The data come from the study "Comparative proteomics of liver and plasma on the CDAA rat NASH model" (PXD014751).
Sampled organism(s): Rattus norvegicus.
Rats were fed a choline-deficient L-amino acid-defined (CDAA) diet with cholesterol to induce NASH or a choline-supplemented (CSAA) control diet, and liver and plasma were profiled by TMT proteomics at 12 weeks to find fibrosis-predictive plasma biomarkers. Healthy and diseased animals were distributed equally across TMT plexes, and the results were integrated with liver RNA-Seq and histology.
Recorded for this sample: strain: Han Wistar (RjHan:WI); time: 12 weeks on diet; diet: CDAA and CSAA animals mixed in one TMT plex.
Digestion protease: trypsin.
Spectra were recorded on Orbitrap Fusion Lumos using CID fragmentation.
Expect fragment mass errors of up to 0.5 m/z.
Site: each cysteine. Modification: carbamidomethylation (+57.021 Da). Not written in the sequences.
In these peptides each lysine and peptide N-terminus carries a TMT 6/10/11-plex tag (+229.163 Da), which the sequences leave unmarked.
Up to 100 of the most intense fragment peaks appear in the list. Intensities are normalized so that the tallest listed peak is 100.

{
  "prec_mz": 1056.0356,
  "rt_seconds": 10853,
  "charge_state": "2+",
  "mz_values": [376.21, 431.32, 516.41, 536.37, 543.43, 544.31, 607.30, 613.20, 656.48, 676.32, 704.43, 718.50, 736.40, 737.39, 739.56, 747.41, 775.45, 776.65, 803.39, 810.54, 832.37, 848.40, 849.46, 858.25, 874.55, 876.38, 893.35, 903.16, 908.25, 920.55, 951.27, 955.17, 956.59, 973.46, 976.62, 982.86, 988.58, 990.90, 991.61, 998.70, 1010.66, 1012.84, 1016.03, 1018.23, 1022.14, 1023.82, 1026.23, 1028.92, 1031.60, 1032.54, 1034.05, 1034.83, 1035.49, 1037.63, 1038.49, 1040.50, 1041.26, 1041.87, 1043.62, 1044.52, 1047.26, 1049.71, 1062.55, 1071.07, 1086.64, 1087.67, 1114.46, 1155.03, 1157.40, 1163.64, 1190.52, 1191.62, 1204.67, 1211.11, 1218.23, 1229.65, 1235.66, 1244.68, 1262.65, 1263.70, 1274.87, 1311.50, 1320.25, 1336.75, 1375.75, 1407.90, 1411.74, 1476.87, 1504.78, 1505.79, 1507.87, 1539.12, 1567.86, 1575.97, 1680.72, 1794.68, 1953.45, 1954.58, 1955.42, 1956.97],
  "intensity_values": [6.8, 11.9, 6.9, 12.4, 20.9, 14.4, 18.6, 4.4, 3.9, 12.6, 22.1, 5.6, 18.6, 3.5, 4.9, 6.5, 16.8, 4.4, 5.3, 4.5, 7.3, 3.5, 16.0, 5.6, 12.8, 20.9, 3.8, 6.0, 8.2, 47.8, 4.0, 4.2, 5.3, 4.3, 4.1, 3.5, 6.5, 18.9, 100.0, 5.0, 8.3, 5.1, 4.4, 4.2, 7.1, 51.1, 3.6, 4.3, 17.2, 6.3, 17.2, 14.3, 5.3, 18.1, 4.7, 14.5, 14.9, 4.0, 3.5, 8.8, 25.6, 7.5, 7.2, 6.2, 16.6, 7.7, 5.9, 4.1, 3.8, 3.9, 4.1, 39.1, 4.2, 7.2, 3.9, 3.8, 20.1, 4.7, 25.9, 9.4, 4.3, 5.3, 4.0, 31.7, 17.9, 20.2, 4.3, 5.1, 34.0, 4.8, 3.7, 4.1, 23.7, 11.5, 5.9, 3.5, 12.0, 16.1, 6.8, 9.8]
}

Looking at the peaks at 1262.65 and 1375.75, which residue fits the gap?
For a gap of 113.10, the match is leucine or isoleucine (L/I), with residue mass 113.08.

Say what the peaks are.
376.21 -> y1; 431.32 -> b2; 516.41 -> a3; 536.37 -> y2; 607.30 -> y3; 676.32 -> a4; 704.43 -> b4; 718.50 -> y4-H2O; 736.40 -> y4; 737.39 -> y4+i; 747.41 -> a5; 775.45 -> b5; 848.40 -> a6; 849.46 -> y5; 876.38 -> b6; 920.55 -> y6; 1031.60 -> y7-H2O; 1044.52 -> b7-H2O; 1047.26 -> prec-H2O^2; 1049.71 -> y7; 1062.55 -> b7; 1163.64 -> a8; 1191.62 -> b8; 1235.66 -> y8; 1244.68 -> b9-H2O; 1262.65 -> b9; 1263.70 -> b9+i; 1336.75 -> y9; 1375.75 -> b10; 1407.90 -> y10; 1476.87 -> a11; 1504.78 -> b11; 1505.79 -> b11+i; 1567.86 -> y11

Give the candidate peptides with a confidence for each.
* SNLCATWEALEACK (confidence 99%)

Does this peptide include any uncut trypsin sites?
Missed sites: 0.

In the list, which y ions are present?
y1, y2, y3, y4, y5, y6, y7, y8, y9, y10 and y11.

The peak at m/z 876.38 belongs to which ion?
m/z 876.38 represents b6, namely the first 6 residues (SNLCAT), charge 1+.

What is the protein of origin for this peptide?
Aldo-keto reductase family 1 member D1 (Akr1d1, P31210), residues 144 to 157.